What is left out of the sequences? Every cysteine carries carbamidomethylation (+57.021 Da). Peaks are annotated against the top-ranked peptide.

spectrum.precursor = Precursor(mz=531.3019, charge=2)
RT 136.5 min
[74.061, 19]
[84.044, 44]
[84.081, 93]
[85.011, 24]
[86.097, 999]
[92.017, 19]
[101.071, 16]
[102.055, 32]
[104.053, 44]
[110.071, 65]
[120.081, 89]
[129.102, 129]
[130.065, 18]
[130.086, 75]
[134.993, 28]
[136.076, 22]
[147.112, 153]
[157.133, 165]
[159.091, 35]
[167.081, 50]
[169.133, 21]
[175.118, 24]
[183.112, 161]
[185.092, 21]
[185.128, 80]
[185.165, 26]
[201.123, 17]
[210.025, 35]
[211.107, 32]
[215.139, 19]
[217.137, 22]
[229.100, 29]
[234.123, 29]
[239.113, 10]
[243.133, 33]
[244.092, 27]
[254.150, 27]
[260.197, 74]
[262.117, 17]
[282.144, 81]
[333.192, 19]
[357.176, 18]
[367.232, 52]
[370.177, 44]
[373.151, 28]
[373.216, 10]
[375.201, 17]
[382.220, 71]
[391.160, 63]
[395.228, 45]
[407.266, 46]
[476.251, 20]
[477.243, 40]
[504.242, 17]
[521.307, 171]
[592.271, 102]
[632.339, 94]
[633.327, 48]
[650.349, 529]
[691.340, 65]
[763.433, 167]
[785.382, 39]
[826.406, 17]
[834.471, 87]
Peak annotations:
- y1 +K, 147.11
- y2 +L, 260.20
- y3 +F, 407.27
- y4 +N, 521.31
- y5 +E, 650.35
- y6 +L, 763.43
- y6²⁺, 382.22
- y7 +A, 834.47
- y1-H2O, 129.10
- y1-NH3, 130.09
- y5-H2O, 632.34
- y5-NH3, 633.33
- y6-H2O²⁺, 373.22
- b2-NH3, 211.11
- b3-NH3, 282.14
- b4-NH3, 395.23
- b7-NH3, 785.38
- a1, 101.07
- int(AL-CO), 157.13
- int(AL), 185.13
- int(LE-CO), 215.14
- int(NF-CO), 234.12
- int(LE), 243.13
- int(EN), 244.09
- int(NF), 262.12
- int(LEN), 357.18
- int(ENF-H2O), 373.15
- int(NFL), 375.20
- int(ENF), 391.16
- int(LENF), 504.24
- immonium E-H2O, 84.04
- immonium K-NH3, 84.08
- immonium L/I, 86.10
- immonium E, 102.06
- immonium F, 120.08
Interpretation: QVALENFLK (0.99)
Molecular formula: C49H80N12O14
Calculated mass: 1060.5917 Da
Precursor error: -2.3 ppm
Explained intensity: 77%
Taxon: Drosophila melanogaster
Measured neutral mass: 1060.589 Da
Order not fixed by the main ion series: Q1-V2

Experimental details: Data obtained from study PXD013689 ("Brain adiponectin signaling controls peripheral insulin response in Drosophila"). Sample from Drosophila melanogaster. The sample: material: whole larvae lysate; extract: anti-Myc immunoprecipitation. Peptides were produced with trypsin as the protease. The mass spectrometer used for acquisition was Q Exactive.